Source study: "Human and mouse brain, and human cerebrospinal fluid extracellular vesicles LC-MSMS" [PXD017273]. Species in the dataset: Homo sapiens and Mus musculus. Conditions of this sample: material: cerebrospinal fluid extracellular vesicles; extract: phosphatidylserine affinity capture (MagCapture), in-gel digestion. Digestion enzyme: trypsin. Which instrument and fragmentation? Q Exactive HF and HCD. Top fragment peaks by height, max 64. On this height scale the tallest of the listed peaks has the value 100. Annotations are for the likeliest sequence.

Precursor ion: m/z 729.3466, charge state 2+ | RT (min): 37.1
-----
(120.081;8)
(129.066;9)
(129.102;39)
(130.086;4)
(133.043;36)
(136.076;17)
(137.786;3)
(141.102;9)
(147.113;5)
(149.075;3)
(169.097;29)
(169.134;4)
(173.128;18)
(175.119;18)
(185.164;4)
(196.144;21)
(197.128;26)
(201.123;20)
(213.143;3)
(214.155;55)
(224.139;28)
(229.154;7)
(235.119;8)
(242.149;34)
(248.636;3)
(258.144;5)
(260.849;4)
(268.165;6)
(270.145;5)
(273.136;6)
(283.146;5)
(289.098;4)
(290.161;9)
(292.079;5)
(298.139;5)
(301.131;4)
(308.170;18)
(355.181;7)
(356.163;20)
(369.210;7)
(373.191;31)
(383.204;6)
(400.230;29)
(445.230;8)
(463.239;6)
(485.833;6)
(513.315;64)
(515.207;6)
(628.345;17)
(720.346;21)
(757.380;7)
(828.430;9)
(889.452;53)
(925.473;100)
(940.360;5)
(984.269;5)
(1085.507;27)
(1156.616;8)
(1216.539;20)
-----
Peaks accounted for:
ion	m/z
y1+ +R	175.119
y3+ +PQ	400.230
y4+ +L	513.315
y5+ +D	628.345
y6+ +E	757.380
y7+ +A	828.430
y8+ +P	925.473
y8++	463.239
y9+ +C(cam)	1085.507
y10+ +M	1216.539
b2+ +QL	242.149
b3+ +M	373.191
y3-NH3+	383.204
b2-H2O+	224.139
b3-H2O+	355.181
b3-NH3+	356.163
b4-H2O+	515.207
a2+	214.155
precursor-H2O++	720.346
PA-CO internal	141.102
PA internal	169.097
MC(cam) internal	292.079
PAE internal	298.139
C(cam) immonium	133.043
Suggested sequence: QLMC(cam)PAEDLPQR, 0.99
Modified residues: carbamidomethylation on C4
Calculated monoisotopic mass: 1456.6803 Da
Intensity explained: 62%
Cleavages seen: 9 of 11
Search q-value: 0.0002
From protein: Sodium- and chloride-dependent GABA transporter 2 (SLC6A13, Q9NSD5)
Residues: 566-577
Observed mass: 1456.679 Da
Order not shown by the fragments: Q1-L2, P10-Q11